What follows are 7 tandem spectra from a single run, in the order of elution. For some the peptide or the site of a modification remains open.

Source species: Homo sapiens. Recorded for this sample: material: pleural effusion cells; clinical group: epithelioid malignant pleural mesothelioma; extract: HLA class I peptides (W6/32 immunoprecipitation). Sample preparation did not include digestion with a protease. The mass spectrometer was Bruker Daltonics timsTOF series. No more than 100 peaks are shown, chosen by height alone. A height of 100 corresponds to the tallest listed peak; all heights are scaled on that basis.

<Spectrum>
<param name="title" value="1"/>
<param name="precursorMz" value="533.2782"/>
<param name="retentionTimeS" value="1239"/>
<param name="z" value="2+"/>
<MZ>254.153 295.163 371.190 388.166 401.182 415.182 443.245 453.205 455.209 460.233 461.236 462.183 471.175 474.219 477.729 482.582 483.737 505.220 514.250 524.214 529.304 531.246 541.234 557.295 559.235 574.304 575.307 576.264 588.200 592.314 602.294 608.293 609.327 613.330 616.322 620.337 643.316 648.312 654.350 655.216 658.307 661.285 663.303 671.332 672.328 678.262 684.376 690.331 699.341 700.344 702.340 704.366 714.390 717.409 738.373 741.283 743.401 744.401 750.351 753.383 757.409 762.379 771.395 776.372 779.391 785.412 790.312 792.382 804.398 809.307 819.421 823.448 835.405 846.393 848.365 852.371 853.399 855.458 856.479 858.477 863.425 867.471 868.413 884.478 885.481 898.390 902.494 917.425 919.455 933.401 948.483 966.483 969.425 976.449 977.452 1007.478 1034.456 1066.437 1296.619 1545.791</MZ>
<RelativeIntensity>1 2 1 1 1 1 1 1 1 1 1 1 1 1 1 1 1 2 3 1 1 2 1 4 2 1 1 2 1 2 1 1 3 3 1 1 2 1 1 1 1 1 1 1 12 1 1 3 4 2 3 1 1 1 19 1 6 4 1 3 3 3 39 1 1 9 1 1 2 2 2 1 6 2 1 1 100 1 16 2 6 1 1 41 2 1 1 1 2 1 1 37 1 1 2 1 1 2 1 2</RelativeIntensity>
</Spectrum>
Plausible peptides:
- VLDERSALY 99%
Calculated monoisotopic mass: 1064.5502 Da
Share of listed intensity explained: 66%
Peak identities:
295.16 y(2)
609.33 y(5)
738.37 y(6)
853.40 y(7)
966.48 y(8)
613.33 b(5)
771.40 b(7)
884.48 b(8)
753.38 b(7)-H2O
743.40 a(7)
856.48 a(8)
744.40 a(7) isotope
885.48 b(8) isotope

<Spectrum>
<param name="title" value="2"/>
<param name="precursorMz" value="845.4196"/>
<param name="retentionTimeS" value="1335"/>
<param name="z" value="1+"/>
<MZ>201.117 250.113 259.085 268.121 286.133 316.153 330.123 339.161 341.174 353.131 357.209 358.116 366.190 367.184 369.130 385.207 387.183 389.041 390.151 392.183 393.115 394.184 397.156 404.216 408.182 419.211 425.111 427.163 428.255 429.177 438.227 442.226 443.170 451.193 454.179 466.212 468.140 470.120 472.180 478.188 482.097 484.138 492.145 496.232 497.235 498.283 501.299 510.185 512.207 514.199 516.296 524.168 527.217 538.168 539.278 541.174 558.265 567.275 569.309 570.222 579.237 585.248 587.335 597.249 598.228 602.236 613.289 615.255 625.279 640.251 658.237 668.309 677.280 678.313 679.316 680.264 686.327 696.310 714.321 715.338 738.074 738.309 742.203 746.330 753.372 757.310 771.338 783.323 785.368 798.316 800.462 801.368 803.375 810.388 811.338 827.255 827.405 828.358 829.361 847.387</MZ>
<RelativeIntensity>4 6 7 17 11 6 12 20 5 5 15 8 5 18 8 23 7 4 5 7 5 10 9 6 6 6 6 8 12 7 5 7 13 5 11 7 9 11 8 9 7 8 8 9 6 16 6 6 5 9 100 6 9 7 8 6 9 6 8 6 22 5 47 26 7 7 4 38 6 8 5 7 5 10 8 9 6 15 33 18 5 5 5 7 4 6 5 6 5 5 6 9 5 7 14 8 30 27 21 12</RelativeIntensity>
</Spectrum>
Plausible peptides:
- EEAPSTVL 95%
Calculated monoisotopic mass: 844.4178 Da
Share of listed intensity explained: 37%
Peak identities:
516.30 y(5)
587.34 y(6)
259.09 b(2)
330.12 b(3)
427.16 b(4)
514.20 b(5)
615.26 b(6)
714.32 b(7)
498.28 y(5)-H2O
569.31 y(6)-H2O
597.25 b(6)-H2O
696.31 b(7)-H2O
686.33 a(7)
827.41 precursor-H2O
268.12 int. PST-H2O
286.13 int. PST
385.21 int. PSTV

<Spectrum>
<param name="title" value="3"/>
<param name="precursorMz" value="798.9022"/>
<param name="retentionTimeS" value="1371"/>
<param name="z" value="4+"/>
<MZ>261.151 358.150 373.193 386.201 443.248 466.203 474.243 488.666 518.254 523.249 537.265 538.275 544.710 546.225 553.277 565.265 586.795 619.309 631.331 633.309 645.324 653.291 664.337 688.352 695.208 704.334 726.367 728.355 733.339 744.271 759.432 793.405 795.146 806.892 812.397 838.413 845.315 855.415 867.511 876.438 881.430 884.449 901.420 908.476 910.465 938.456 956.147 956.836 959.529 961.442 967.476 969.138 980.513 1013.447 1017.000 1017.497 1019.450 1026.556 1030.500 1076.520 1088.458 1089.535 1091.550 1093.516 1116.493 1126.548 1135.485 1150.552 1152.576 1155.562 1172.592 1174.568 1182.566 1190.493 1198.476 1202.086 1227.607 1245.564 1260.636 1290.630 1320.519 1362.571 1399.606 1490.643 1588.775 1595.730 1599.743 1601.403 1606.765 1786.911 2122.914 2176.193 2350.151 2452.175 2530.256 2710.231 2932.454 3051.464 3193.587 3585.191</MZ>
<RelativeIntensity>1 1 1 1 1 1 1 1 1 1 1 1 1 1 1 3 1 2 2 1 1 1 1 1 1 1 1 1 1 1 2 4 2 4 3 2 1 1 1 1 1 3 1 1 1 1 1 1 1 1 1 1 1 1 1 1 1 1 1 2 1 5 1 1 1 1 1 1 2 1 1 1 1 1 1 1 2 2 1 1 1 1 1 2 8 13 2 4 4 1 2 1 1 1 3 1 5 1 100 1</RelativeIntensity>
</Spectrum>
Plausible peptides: unknown

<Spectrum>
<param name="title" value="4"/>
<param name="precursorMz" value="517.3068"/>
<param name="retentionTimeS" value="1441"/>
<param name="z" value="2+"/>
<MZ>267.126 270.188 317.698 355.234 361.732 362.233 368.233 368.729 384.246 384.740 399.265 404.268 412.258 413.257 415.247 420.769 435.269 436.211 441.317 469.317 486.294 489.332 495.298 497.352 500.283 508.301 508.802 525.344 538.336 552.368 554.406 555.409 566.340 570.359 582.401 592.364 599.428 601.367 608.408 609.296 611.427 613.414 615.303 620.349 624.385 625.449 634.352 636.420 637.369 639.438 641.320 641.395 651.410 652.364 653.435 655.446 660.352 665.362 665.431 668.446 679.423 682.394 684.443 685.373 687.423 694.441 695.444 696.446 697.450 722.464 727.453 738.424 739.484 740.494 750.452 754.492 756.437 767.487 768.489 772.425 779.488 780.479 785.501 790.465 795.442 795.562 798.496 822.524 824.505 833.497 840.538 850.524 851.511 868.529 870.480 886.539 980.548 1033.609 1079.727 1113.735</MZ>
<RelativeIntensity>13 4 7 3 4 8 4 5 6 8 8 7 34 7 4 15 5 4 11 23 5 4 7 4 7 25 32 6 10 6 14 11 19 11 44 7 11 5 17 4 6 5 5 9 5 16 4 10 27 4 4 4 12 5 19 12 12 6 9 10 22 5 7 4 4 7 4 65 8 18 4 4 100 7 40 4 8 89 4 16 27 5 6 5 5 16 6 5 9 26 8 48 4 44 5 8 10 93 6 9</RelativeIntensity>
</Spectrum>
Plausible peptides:
- RLKALNATF 85%
Calculated monoisotopic mass: 1032.6080 Da
Share of listed intensity explained: 52%
Peak identities:
267.13 y(2)
270.19 b(2)
469.32 b(4)
582.40 b(5)
696.45 b(6)
767.49 b(7)
384.25 b(7)^2
868.53 b(8)
679.42 b(6)-NH3
750.45 b(7)-NH3
850.52 b(8)-H2O
851.51 b(8)-NH3
554.41 a(5)
668.45 a(6)
739.48 a(7)
840.54 a(8)
508.30 precursor-H2O^2
508.80 precursor-NH3^2
1033.61 precursor
555.41 a(5) isotope
697.45 b(6) isotope
740.49 a(7) isotope
768.49 b(7) isotope

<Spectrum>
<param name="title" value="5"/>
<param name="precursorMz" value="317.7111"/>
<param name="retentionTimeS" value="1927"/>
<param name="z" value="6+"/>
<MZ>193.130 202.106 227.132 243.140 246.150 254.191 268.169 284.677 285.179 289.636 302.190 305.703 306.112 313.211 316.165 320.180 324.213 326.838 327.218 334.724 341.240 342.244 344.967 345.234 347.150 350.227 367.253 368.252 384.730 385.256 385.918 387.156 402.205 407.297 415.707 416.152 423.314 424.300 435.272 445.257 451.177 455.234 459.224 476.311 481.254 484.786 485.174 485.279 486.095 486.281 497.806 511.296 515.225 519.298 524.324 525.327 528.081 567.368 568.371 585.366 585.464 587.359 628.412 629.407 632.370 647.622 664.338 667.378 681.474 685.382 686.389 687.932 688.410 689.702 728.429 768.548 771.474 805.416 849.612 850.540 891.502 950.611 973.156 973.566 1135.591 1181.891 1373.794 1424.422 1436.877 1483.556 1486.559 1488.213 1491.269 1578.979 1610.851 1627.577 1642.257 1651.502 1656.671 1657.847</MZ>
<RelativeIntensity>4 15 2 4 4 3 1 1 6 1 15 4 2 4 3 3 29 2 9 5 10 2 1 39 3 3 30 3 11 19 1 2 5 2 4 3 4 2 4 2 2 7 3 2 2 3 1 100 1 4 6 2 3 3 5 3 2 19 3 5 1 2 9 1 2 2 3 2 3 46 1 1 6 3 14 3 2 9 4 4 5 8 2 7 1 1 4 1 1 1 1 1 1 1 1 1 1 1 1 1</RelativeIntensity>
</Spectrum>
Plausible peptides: none found

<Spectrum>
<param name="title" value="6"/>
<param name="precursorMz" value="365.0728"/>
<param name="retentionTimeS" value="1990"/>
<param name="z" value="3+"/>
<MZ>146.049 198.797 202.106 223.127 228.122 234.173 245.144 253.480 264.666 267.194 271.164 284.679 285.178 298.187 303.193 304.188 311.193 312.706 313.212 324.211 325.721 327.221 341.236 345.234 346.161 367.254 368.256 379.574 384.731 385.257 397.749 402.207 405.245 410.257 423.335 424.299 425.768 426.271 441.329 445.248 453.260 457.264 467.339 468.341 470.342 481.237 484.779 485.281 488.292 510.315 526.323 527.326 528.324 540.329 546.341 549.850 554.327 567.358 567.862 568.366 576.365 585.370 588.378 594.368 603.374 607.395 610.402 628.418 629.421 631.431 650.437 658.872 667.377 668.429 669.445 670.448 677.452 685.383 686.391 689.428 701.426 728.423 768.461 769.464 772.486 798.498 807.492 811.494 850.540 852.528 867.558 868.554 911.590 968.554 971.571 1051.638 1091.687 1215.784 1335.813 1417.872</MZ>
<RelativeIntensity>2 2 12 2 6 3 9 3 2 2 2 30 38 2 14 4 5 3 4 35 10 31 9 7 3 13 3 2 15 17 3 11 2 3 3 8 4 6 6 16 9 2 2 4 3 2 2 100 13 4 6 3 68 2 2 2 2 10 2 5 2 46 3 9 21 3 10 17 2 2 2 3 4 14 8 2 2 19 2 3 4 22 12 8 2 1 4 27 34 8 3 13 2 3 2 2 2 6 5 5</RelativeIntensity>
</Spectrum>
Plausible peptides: no peptide assigned

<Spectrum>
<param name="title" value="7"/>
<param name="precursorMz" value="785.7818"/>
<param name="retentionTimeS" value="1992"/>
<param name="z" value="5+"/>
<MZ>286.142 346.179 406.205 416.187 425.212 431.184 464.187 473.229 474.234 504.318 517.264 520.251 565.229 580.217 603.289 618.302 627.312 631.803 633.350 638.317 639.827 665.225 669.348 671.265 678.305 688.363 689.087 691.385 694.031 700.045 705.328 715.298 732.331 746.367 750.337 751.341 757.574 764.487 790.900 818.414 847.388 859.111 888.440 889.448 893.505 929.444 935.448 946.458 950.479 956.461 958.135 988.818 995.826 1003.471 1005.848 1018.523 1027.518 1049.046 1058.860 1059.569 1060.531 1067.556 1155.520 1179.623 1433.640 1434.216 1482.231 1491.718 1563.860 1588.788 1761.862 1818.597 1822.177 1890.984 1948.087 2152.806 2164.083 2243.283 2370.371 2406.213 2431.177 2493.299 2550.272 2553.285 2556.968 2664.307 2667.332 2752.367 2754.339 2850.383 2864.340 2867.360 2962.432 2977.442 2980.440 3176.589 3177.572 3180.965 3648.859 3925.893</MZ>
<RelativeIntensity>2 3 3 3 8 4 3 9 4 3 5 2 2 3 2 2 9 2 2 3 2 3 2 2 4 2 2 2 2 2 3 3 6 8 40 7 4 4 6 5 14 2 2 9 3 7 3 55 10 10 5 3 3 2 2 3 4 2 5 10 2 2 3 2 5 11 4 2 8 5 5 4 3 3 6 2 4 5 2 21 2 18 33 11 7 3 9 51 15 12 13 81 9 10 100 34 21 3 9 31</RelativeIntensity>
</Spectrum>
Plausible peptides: unknown